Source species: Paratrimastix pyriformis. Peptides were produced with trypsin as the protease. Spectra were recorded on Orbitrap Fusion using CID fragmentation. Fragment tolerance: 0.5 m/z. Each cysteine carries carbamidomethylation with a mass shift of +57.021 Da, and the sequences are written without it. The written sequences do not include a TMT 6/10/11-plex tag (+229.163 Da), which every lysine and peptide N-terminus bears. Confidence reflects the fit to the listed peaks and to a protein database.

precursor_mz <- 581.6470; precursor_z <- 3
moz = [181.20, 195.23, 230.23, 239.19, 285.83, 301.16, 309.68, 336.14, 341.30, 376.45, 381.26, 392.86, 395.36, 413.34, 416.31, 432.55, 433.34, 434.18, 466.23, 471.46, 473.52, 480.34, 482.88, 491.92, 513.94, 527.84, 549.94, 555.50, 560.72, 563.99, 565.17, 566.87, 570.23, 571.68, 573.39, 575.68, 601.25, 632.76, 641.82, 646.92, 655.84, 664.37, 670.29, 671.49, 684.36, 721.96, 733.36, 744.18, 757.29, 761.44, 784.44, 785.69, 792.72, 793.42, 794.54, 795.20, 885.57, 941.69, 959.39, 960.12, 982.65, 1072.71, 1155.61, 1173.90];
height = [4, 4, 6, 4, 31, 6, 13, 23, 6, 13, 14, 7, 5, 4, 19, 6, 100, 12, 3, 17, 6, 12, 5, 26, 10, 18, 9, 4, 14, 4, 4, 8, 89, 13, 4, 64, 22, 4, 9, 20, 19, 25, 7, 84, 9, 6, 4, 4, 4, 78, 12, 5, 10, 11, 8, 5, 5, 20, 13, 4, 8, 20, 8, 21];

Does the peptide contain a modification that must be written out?
The answer is no.

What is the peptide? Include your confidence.
ADGQCPTITHGK (confident)

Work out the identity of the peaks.
376.45 -> y1 | 433.34 -> y2 | 570.23 -> y3 | 285.83 -> y3^2+ | 671.49 -> y4 | 784.44 -> y5 | 392.86 -> y5^2+ | 885.57 -> y6 | 982.65 -> y7 | 491.92 -> y7^2+ | 664.37 -> y10^2+ | 721.96 -> y11^2+ | 416.31 -> b2 | 473.52 -> b3 | 601.25 -> b4 | 761.44 -> b5 | 959.39 -> b7 | 480.34 -> b7^2+ | 1072.71 -> b8 | 1173.90 -> b9 | 684.36 -> b11^2+ | 482.88 -> y7-H2O^2+ | 471.46 -> b7-H2O^2+ | 527.84 -> b8-H2O^2+ | 1155.61 -> b9-H2O | 646.92 -> b10-H2O^2+ | 573.39 -> a4 | 575.68 -> prec-H2O^3+ | 434.18 -> y2 13C

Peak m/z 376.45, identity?
The peak at m/z 376.45 is assigned to y1, which represents the last residue (K), charge 1+.

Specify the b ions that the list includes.
b2, b3, b4, b5, b7, b8, b9 and b11.

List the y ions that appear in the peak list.
y1, y2, y3, y4, y5, y6, y7, y10 and y11.